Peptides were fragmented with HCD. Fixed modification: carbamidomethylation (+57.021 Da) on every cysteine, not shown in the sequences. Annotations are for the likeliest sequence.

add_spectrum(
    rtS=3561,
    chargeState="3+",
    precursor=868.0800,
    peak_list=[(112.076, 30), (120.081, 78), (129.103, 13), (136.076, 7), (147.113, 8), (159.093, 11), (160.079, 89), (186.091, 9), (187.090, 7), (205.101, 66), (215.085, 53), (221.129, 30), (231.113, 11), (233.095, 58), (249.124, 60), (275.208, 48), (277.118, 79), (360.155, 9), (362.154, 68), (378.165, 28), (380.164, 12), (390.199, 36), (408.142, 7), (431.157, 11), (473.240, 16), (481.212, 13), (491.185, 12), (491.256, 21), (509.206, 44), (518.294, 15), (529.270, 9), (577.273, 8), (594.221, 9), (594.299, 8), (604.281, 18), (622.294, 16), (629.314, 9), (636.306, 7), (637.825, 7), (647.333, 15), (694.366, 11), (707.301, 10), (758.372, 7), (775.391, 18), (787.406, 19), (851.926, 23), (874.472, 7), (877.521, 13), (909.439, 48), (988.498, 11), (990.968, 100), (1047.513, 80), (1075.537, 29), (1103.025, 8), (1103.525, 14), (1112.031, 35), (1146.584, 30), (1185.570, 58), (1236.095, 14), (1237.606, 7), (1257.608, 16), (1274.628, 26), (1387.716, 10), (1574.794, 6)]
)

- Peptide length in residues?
  Residue count: 21.

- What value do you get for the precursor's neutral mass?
  That works out to 2601.218 Da: (m/z − 1.00728) × 3.

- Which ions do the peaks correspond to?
  immonium F at 120.081, y1-H2O at 129.103, immonium Y at 136.076, y1 at 147.113, immonium W at 159.093, a2 at 205.101, b2-H2O at 215.085, int(TF-CO) at 221.129, int(TF-H2O) at 231.113, b2 at 233.095, int(TF) at 249.124, y2 at 275.208, int(FE) at 277.118, int(TFE-H2O) at 360.155, b3-H2O at 362.154, int(TFE) at 378.165, b3 at 380.164, int(YDE) at 408.142, int(DEW) at 431.157, a4 at 481.212, b4 at 509.206, y4 at 518.294, y9-H2O++ at 529.270, int(YDEW) at 594.221, a5 at 594.299, b5-H2O at 604.281, b5 at 622.294, y11++ at 637.825, y5 at 647.333, y12++ at 694.366, y6-NH3 at 758.372, y6 at 775.391, y13++ at 787.406, y14++ at 851.926, y7 at 874.472, y15++ at 909.439, y8 at 988.498, y16++ at 990.968, y17++ at 1047.513, y9 at 1075.537, y18-H2O++ at 1103.025, y18-NH3++ at 1103.525, y18++ at 1112.031, y10 at 1146.584, y19++ at 1185.570, y20++ at 1236.095, y11-NH3 at 1257.608, y11 at 1274.628, y12 at 1387.716

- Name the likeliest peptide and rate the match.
  MTFELYDEWIQASNVQEQDKK
Confidence: good

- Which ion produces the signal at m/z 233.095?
  Identity of m/z 233.095: b2 - the first 2 residues (MT), charge 1+.

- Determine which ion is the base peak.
  At m/z 990.968 the ion is y16++, which denotes the last 16 residues (YDEWIQASNVQEQDKK), charge 2+.